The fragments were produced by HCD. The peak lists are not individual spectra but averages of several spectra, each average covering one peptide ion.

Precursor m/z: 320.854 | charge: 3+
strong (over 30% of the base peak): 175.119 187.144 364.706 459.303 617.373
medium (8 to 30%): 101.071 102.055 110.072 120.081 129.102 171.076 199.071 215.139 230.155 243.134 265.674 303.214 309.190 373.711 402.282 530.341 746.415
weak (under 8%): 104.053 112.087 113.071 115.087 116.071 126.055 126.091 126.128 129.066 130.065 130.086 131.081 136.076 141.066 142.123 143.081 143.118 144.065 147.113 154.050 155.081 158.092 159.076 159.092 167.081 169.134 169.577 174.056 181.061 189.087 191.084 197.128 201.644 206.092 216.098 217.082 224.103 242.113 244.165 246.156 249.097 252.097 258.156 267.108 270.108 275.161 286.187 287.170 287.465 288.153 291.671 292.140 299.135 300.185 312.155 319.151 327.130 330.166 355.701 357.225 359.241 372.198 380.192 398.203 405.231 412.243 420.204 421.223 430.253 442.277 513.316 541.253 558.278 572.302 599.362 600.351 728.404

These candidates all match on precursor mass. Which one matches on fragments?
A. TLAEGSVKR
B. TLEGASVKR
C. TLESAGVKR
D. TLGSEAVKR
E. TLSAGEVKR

Answer: C, TLESAGVKR. Count of matched b and y ions: 9 for A, 10 for B, 14 for C, 8 for D and 8 for E.

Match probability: 99%
Ions assigned:
internal-AG-28 101.07
imm(E) 102.06
imm(R-17) 112.09
internal-AG 129.07
internal-SA-28 131.08
internal-SA-18 141.07
y1-17 158.09
internal-SA 159.08
y1 175.12
a2 187.14
internal-ES-28 189.09
b2-18 197.13
internal-ES-18 199.07
y3^2 201.64
b2 215.14
internal-SAG 216.10
internal-ES 217.08
y4^2 230.16
internal-LE 243.13
y5^2 265.67
y2-17 286.19
y8^3 287.17
y6-18^2 300.19
y2 303.21
y6^2 309.19
internal-LES-18 312.16
internal-LES 330.17
y7-18^2 364.71
y7^2 373.71
y3 402.28
y8^2 430.25
y4-17 442.28
y4 459.30
y5-17 513.32
y5 530.34
y6-18 599.36
y6-17 600.35
y6 617.37
y7-18 728.40
y7 746.42